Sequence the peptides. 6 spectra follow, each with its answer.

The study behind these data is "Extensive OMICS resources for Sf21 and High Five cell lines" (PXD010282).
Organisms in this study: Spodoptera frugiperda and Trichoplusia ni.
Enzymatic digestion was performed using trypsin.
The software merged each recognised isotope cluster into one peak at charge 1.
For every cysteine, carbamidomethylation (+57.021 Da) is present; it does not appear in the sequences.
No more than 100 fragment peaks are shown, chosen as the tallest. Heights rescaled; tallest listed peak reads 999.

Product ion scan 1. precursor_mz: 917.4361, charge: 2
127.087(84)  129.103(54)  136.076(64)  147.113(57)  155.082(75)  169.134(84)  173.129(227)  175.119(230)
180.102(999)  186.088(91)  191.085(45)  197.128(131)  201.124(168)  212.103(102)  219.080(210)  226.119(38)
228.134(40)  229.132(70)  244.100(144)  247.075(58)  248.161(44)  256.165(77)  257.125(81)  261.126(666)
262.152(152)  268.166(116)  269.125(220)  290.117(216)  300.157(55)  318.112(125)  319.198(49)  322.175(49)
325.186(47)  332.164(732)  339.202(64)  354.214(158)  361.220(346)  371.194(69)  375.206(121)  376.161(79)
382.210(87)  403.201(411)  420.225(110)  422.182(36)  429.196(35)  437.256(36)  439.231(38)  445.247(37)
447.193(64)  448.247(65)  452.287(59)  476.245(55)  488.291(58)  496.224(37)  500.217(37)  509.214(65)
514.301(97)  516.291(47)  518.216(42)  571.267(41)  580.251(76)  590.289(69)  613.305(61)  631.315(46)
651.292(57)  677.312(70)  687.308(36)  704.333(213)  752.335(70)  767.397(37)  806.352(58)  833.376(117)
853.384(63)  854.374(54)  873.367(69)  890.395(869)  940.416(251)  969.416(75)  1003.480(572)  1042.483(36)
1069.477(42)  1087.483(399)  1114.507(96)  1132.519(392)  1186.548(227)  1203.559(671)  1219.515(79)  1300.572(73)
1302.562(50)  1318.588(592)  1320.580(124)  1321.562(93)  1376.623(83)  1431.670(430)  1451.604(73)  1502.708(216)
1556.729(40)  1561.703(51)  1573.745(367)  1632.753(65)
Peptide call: LM[+15.9949]AALDAEIGENNDVSR, probability 0.99
Molecular formula: C74H124N22O30S
Monoisotopic mass: 1832.8574 Da
Mass error: +0.1 ppm
Precursor neutral mass: 1832.858 Da
Marked peaks:
y1	175.119
internal M[+15.9949]A-CO	191.085
b2-CH4SO	197.128
internal M[+15.9949]A	219.080
internal AAL	256.165
b2	261.126
y2	262.152
b3-CH4SO	268.166
internal M[+15.9949]AA	290.117
internal ALD	300.157
b3	332.164
b4-CH4SO	339.202
y3	361.220
internal AALD	371.194
a4	375.206
b4	403.201
internal LDAE	429.196
b5-CH4SO	452.287
y4	476.245
y5	590.289
b6-H2O	613.305
b6	631.315
y6-NH3	687.308
y6	704.333
b8-CH4SO	767.397
y7	833.376
y8-NH3	873.367
y8	890.395
y9	1003.480
y10-H2O	1114.507
y10	1132.519
y11	1203.559
y12-H2O	1300.572
y12	1318.588
y13	1431.670
y14	1502.708
y15-NH3	1556.729
y15	1573.745

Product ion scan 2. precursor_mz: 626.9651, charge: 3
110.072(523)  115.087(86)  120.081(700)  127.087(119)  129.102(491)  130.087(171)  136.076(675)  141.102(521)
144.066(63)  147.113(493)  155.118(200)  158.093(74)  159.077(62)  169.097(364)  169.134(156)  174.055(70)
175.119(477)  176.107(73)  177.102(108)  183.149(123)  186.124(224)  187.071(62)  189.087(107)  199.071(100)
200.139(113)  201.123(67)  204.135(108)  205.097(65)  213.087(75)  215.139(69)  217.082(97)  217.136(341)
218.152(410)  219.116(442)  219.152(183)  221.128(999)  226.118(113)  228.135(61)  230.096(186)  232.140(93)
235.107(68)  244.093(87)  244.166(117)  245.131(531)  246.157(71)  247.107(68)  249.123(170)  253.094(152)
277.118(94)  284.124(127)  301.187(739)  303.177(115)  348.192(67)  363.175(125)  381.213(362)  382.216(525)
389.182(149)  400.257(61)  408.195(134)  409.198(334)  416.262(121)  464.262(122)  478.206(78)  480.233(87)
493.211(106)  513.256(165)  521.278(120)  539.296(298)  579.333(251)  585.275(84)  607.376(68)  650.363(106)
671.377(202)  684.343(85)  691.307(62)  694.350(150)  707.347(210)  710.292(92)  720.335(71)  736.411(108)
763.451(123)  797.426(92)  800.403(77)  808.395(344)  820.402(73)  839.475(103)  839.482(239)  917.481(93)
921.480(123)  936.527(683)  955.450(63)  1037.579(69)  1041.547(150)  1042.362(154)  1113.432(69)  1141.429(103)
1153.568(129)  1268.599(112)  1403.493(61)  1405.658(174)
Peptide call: TFPQHDTMINDYIQR, probability 0.99
Molecular formula: C82H123N23O26S
Monoisotopic mass: 1877.8730 Da
Mass error: +0.2 ppm
Precursor neutral mass: 1877.873 Da
Marked peaks:
imm H	110.072
imm F	120.081
imm Y	136.076
y1-NH3	158.093
y1	175.119
a2	221.128
b2	249.123
y2	303.177
y3	416.262
internal PQHD	478.206
y5	694.350
internal PQHDTM	710.292
y6	808.395
y7	921.480
y9	1153.568
y10	1268.599
y11	1405.658

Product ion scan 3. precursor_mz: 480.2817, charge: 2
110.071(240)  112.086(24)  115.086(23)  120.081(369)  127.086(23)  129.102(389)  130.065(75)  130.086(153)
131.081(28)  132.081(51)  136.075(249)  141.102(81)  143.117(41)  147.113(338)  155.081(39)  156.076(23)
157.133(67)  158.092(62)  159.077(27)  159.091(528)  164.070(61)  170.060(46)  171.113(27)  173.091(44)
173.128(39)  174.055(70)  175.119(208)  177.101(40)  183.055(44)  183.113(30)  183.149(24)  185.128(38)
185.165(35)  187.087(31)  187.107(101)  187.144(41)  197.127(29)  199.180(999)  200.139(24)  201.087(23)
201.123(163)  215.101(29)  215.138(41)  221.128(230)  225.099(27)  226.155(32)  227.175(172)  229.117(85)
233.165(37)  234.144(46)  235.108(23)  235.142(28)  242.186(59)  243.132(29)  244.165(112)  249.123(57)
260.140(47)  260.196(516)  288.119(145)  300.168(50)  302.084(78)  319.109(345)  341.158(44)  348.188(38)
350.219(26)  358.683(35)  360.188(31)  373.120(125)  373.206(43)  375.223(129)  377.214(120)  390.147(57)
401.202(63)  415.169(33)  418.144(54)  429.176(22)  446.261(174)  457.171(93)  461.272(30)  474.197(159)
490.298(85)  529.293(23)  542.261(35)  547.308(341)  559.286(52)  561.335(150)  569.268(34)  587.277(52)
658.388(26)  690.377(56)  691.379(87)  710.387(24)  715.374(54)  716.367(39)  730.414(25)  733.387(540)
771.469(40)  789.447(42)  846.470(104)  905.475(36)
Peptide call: LLWTADLK, probability 0.99
Molecular formula: C46H74N10O12
Monoisotopic mass: 958.5488 Da
Mass error: +0.1 ppm
Precursor neutral mass: 958.549 Da
Marked peaks:
y1-H2O	129.102
y1-NH3	130.086
y1	147.113
internal TA-H2O	155.081
imm W	159.091
internal TA	173.091
a2	199.180
internal DL-CO	201.123
b2	227.175
internal DL	229.117
y2-H2O	242.186
y2	260.196
internal TAD	288.119
internal LW	300.168
y6-NH3^2+	358.683
y3	375.223
internal TADL	401.202
y4	446.261
internal WTAD	474.197
y5-H2O	529.293
y5	547.308
y6-H2O	715.374
y6-NH3	716.367
y6	733.387
y7	846.470

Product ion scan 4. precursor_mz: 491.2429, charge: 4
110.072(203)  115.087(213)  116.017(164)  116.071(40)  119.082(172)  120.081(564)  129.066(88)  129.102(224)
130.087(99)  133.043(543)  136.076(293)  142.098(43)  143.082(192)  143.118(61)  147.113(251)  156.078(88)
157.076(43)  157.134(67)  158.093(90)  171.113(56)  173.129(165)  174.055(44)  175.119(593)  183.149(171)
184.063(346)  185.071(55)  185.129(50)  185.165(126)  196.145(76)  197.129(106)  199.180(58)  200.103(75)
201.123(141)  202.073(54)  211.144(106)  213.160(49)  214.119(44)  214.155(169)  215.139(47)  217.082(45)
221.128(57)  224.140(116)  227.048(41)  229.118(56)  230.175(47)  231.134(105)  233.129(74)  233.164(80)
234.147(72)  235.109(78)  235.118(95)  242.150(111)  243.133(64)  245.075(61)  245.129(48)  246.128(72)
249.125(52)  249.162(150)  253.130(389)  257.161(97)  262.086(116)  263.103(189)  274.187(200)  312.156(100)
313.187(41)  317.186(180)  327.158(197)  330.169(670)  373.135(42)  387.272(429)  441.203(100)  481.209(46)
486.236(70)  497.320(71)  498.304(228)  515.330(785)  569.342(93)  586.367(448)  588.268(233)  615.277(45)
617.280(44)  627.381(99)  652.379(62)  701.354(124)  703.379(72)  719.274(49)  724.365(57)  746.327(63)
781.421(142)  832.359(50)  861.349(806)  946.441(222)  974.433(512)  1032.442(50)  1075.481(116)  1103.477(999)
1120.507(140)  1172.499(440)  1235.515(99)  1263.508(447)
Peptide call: AAAEHHEDLECLAQLVR, probability 0.99
Molecular formula: C82H132N26O28S
Monoisotopic mass: 1960.9425 Da
Mass error: -0.0 ppm
Precursor neutral mass: 1960.942 Da
Marked peaks:
imm H	110.072
a2	115.087
imm C(cam)	133.043
b2	143.082
y1-NH3	158.093
y1	175.119
b3	214.119
y2-NH3	257.161
y2	274.187
internal LAQ	313.187
y3	387.272
y4-H2O	497.320
y4-NH3	498.304
y4	515.330
y5-NH3	569.342
y5	586.367
b6	617.280
b7	746.327
b8	861.349
a9	946.441
b9	974.433
a10	1075.481
b10	1103.477
a11	1235.515
b11	1263.508

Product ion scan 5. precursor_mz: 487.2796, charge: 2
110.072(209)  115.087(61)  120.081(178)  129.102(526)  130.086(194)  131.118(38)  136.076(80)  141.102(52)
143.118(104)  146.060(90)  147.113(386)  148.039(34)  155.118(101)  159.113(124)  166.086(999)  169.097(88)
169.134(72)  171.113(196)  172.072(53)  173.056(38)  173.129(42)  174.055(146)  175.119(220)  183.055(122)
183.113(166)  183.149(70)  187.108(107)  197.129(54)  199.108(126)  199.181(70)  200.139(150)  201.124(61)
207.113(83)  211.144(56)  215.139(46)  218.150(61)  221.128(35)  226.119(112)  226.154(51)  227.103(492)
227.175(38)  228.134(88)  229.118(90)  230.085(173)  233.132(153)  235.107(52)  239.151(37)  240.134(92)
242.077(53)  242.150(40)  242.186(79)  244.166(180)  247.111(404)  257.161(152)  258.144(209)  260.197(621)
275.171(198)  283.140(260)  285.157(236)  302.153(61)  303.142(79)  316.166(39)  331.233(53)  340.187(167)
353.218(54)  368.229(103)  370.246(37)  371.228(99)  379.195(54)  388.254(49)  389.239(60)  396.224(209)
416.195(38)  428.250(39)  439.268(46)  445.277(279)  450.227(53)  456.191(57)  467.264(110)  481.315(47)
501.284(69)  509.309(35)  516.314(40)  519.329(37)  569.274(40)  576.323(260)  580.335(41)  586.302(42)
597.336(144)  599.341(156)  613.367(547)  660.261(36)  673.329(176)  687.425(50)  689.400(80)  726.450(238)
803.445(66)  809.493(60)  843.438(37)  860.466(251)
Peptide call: IGNIMGIQK, probability 0.99
Molecular formula: C42H76N12O12S
Monoisotopic mass: 972.5426 Da
Mass error: +2.1 ppm
Precursor neutral mass: 972.545 Da
Marked peaks:
y1-H2O	129.102
y1-NH3	130.086
a2	143.118
y1	147.113
b2	171.113
a3	257.161
y2-NH3	258.144
y2	275.171
b3	285.157
internal IMG	302.153
y3-H2O	370.246
y3-NH3	371.228
y3	388.254
internal GNIM	416.195
y4-NH3	428.250
y4	445.277
b6-NH3	569.274
y5	576.323
b6	586.302
y6	689.400
y7	803.445
y8-NH3	843.438
y8	860.466

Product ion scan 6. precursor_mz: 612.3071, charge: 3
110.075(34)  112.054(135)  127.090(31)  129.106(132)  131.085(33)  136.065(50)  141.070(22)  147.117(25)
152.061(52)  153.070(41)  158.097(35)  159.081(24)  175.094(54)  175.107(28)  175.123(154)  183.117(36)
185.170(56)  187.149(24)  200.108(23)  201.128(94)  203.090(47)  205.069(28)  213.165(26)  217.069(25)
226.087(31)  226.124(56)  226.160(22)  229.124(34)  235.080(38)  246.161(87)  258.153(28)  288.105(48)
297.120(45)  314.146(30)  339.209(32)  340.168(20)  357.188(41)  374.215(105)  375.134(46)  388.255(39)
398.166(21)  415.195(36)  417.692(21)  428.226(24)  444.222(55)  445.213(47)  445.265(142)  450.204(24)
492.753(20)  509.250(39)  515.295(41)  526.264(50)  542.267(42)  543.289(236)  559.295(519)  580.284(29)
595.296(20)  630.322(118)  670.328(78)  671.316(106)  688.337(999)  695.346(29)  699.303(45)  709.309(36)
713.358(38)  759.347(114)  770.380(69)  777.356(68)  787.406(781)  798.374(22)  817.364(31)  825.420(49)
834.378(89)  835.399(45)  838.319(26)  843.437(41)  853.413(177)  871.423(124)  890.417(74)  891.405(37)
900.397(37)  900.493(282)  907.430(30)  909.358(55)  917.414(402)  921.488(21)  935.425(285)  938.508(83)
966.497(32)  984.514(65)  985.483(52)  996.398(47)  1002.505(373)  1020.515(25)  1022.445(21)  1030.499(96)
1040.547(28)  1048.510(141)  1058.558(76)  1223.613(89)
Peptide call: KGGSNVSM[+15.9949]GTLVENAQAR, probability 0.99
Molecular formula: C73H127N25O28S
Monoisotopic mass: 1833.9003 Da
Mass error: -0.5 ppm
Precursor neutral mass: 1833.899 Da
Marked peaks:
internal NAQ	314.146
y3-NH3	357.188
y3	374.215
b9^2+	417.692
y4-NH3	428.226
b5	444.222
a6	515.295
b6-NH3	526.264
y5-NH3	542.267
b6	543.289
y5	559.295
b7	630.322
y6-H2O	670.328
y6-NH3	671.316
y6	688.337
b8-CH4SO	713.358
b8-H2O	759.347
y7-NH3	770.380
b8	777.356
y7	787.406
b9	834.378
b10-CH4SO	871.423
y8	900.493
a10	907.430
b10-H2O	917.414
b10	935.425
y9-NH3	984.514
a11	1020.515
b11-H2O	1030.499
y10-H2O	1040.547
b11	1048.510
y10	1058.558